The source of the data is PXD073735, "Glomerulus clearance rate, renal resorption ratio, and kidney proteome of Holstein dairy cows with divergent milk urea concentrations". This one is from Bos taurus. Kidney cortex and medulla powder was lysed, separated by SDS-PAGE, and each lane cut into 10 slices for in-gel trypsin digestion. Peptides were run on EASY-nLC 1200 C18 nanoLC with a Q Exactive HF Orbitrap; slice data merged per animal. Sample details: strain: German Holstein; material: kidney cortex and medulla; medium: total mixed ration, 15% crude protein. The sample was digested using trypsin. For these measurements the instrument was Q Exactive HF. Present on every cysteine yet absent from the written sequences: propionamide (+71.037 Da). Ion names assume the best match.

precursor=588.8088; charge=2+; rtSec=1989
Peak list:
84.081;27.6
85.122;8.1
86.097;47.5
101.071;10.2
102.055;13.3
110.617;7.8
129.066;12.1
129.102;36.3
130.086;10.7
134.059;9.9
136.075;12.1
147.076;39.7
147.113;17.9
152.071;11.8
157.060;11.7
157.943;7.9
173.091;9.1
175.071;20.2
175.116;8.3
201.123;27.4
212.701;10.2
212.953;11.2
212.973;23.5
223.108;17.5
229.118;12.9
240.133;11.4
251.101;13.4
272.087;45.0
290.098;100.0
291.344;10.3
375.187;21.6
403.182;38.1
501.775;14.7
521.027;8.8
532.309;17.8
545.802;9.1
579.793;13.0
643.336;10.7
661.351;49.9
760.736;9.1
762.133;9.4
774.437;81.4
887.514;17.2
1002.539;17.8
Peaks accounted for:
m/z 147.113: y1+ +K
m/z 532.309: y4+ +EQK
m/z 661.351: y5+ +E
m/z 774.437: y6+ +I
m/z 887.514: y7+ +I
m/z 1002.539: y8+ +D
m/z 501.775: y8++
m/z 175.071: b2+ +SS
m/z 290.098: b3+ +D
m/z 403.182: b4+ +I
m/z 129.102: y1-H2O+
m/z 130.086: y1-NH3+
m/z 643.336: y5-H2O+
m/z 157.060: b2-H2O+
m/z 272.087: b3-H2O+
m/z 147.076: a2+
m/z 375.187: a4+
m/z 201.123: internal DI-CO
m/z 229.118: internal DI
m/z 84.081: imm(K-NH3)
m/z 86.097: imm(L/I)
m/z 101.071: imm(Q)
m/z 102.055: imm(E)
Hits:
1. SSDIIEEQKK | 99%
Modifications: none | Elemental formula: C49H85N13O20 | Monoisotopic mass: 1175.6034 Da | Bonds covered: 6 of 9 | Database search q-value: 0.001 | From protein: Ribosyldihydronicotinamide dehydrogenase [quinone] (NQO2, Q3SZT2) | Location: 82-91 | Measured neutral mass: 1175.603 Da | Residues the ladder does not order: E7-K9